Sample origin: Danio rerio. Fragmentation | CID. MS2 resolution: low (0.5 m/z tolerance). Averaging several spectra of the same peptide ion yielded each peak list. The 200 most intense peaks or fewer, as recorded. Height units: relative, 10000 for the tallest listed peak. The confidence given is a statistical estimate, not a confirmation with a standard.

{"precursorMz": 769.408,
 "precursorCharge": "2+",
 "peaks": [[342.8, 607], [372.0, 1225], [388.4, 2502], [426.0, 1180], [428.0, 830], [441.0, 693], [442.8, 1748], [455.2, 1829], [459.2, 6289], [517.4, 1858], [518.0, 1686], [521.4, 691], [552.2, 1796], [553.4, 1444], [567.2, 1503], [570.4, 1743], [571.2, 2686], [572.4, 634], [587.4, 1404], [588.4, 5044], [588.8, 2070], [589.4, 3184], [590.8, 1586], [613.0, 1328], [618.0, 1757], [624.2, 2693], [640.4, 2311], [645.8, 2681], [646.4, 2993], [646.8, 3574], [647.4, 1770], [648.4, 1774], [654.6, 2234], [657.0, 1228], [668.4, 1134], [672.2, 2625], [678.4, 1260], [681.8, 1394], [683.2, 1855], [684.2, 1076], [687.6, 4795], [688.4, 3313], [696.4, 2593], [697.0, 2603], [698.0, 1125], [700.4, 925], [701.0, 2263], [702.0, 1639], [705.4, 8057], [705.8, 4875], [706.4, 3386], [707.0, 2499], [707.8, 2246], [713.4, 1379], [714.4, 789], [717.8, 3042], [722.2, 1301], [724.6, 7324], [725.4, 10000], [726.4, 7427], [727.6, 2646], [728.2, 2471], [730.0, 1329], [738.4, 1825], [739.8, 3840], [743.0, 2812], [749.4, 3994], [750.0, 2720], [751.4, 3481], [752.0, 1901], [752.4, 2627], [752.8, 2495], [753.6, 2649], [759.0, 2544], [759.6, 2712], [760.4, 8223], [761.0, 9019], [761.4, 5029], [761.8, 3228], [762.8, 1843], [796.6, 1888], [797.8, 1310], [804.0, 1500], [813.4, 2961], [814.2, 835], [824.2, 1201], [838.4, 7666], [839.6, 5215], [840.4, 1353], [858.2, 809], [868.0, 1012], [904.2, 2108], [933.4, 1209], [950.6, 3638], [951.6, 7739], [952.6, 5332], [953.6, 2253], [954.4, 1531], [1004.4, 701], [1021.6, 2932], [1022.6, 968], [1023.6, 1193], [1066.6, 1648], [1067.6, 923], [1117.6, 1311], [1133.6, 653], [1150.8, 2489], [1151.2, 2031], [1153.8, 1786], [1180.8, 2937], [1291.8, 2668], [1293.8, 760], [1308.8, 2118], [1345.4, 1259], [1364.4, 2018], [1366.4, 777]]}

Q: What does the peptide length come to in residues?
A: Residue count: 13.

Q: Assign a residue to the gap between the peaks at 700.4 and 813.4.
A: gap=113.0; residue=leucine or isoleucine (L/I); residue mass=113.1

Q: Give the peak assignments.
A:
725.4 → y6
760.4 → p-18(2+)
705.4 → y12(2+)
951.6 → y8
838.4 → y7
952.6 → y8+i
839.6 → y7+i
588.4 → y5
950.6 → b8
813.4 → b7
1180.8 → y10
1021.6 → b9
388.4 → y3
1308.8 → y11
517.4 → y4
455.2 → b4-17
570.4 → y5-18 or b5-17
1066.6 → y9
587.4 → b5
1022.6 → b9+i
700.4 → b6
1067.6 → y9+i
1133.6 → b10-17

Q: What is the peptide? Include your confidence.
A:
1. KTQNDIIHAENVR (firm)